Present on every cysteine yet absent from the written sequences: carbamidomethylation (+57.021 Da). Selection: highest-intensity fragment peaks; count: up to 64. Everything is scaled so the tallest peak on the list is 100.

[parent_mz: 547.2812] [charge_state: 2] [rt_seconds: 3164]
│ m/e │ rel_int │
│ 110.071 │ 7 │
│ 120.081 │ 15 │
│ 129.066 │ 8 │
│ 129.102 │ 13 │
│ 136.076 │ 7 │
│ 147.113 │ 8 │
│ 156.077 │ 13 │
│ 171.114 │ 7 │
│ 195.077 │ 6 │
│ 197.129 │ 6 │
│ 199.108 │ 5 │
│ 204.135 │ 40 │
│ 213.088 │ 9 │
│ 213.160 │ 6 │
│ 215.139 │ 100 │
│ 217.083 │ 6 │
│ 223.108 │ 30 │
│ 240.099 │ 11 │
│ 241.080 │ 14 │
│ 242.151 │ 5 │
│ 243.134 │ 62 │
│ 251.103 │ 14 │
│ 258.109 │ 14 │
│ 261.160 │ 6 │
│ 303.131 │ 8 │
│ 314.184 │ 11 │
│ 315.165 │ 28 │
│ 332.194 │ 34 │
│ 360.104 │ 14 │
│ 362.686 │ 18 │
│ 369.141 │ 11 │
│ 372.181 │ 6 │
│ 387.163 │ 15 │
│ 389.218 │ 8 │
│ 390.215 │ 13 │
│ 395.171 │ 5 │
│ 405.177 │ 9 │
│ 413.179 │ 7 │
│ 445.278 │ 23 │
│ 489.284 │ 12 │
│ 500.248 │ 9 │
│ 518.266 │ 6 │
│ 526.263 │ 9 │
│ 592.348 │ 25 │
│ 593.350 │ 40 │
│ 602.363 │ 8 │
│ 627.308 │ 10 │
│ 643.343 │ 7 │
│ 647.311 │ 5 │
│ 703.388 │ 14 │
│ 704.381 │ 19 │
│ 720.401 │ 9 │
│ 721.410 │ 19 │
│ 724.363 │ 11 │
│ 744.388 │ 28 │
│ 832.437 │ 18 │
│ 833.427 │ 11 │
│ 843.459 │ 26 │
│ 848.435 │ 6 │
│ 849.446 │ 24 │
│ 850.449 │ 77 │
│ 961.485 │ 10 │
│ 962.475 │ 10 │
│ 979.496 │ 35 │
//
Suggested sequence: SYVTEELPR
Conf.: 55%
Observed mass: 1092.548 Da
Labelled peaks:
| m/z | ion |
|---|---|
| 643.343 | y5 |
| 744.388 | y6 |
| 843.459 | y7 |
| 251.103 | b2 |
| 223.108 | a2 |
| 136.076 | imm Y |

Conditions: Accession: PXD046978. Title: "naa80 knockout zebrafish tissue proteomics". Species sampled: Danio rerio. Conditions of this sample: material: gut; genotype: wild type. Proteolysis: trypsin. Tandem mass spectra were obtained on Orbitrap Exploris 480 by means of HCD fragmentation.